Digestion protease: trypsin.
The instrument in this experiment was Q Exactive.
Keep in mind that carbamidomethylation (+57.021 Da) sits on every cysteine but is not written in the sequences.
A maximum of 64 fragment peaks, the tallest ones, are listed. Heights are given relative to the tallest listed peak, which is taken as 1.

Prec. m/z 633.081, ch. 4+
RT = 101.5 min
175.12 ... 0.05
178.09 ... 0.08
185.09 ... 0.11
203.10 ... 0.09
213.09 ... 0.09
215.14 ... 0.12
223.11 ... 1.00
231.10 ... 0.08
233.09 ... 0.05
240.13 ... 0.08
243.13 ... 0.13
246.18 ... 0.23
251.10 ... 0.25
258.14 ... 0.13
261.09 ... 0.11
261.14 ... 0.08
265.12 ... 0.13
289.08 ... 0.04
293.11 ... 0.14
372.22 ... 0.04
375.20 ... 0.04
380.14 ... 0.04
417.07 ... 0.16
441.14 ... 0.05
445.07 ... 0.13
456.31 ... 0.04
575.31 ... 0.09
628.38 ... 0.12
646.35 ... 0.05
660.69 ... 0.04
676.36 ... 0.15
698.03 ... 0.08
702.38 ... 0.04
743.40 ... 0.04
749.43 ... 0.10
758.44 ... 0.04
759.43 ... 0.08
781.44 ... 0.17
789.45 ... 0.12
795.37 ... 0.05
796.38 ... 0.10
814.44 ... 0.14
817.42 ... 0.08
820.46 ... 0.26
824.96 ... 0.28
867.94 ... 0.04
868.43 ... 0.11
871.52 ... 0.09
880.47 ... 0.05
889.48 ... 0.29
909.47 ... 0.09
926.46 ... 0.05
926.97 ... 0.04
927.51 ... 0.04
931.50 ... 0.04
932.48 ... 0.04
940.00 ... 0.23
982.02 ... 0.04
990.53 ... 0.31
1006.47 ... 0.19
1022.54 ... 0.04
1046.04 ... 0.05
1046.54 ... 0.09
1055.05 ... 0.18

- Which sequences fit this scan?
  GLSYETTESPRPVGQLADRPEVK
Confidence in the match: very high, 99%

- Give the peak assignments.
  240.13  b(3)-H2O
246.18  y(2)
258.14  b(3)
380.14  SYE internal
628.38  y(5)
646.35  y(12)-NH3²⁺
660.69  y(18)³⁺
743.40  y(6)
781.44  y(14)²⁺
814.44  y(7)
824.96  y(15)²⁺
880.47  y(16)-H2O²⁺
889.48  y(16)²⁺
927.51  y(8)
940.00  y(17)²⁺
982.02  y(18)-NH3²⁺
990.53  y(18)²⁺
1046.04  y(19)-H2O²⁺
1046.54  y(19)-NH3²⁺
1055.05  y(19)²⁺